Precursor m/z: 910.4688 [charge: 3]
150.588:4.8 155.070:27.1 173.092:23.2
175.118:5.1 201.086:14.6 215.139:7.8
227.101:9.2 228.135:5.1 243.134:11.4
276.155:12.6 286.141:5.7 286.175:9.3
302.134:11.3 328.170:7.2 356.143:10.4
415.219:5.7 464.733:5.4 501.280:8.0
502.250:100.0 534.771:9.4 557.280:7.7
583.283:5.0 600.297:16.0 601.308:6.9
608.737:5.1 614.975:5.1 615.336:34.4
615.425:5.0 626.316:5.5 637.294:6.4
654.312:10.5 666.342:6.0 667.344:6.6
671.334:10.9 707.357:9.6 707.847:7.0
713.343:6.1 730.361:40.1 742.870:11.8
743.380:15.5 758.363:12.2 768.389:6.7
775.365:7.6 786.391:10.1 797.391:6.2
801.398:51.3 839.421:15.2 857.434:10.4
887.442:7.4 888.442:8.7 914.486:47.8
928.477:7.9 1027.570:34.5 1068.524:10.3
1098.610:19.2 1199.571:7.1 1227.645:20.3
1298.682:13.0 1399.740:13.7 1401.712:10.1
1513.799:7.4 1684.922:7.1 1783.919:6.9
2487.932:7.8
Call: TAIENAASVAGTMLTAEALIADLPEEK
Assignment confidence: 0.99
Competing matches: none found
Formula: C117H197N29O43S
Precursor error: +0.2 ppm
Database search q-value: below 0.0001
Protein: Chaperonin GroEL (groEL, O67943)
Location: 506-532
Organism: Aquifex aeolicus
Residues whose order the peaks leave open: T1-A2, N5-A6, G11-L14, P24-E25, E26-K27
Assigned peaks:
150.588:4.8[unassigned] 155.070:27.1[unassigned] 173.092:23.2[b(2)]
175.118:5.1[unassigned] 201.086:14.6[internal AE] 215.139:7.8[internal LT]
227.101:9.2[internal PE] 228.135:5.1[internal VAG] 243.134:11.4[internal IE]
276.155:12.6[y(2)] 286.141:5.7[unassigned] 286.175:9.3[b(3)]
302.134:11.3[internal TAE] 328.170:7.2[unassigned] 356.143:10.4[internal PEE]
415.219:5.7[b(4)] 464.733:5.4[unassigned] 501.280:8.0[unassigned]
502.250:100.0[y(4)] 534.771:9.4[unassigned] 557.280:7.7[unassigned]
583.283:5.0[unassigned] 600.297:16.0[b(6)] 601.308:6.9[unassigned]
608.737:5.1[unassigned] 614.975:5.1[unassigned] 615.336:34.4[y(5)]
615.425:5.0[unassigned] 626.316:5.5[unassigned] 637.294:6.4[unassigned]
654.312:10.5[b(7)-NH3] 666.342:6.0[unassigned] 667.344:6.6[unassigned]
671.334:10.9[b(7)] 707.357:9.6[unassigned] 707.847:7.0[unassigned]
713.343:6.1[y(6)-NH3] 730.361:40.1[y(6)] 742.870:11.8[unassigned]
743.380:15.5[unassigned] 758.363:12.2[b(8)] 768.389:6.7[unassigned]
775.365:7.6[unassigned] 786.391:10.1[unassigned] 797.391:6.2[unassigned]
801.398:51.3[y(7)] 839.421:15.2[b(9)-H2O] 857.434:10.4[b(9)]
887.442:7.4[unassigned] 888.442:8.7[unassigned] 914.486:47.8[y(8)]
928.477:7.9[b(10)] 1027.570:34.5[y(9)] 1068.524:10.3[b(12)-H2O]
1098.610:19.2[y(10)] 1199.571:7.1[b(13)-H2O] 1227.645:20.3[y(11)]
1298.682:13.0[y(12)] 1399.740:13.7[y(13)] 1401.712:10.1[unassigned]
1513.799:7.4[unassigned] 1684.922:7.1[unassigned] 1783.919:6.9[y(17)-H2O]
2487.932:7.8[unassigned]

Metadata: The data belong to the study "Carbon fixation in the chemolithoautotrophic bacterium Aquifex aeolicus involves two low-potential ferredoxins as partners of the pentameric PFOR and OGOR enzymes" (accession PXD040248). The analysed material came from Aquifex aeolicus. Recorded for this sample: strain: VF5; material: cells; medium: SME mineral medium with thiosulfate under H2/CO2; time: late exponential phase; extract: total protein extract (5% SDS), S-Trap digestion. The digest was prepared with trypsin. Recorded with HCD fragmentation (instrument: Q Exactive).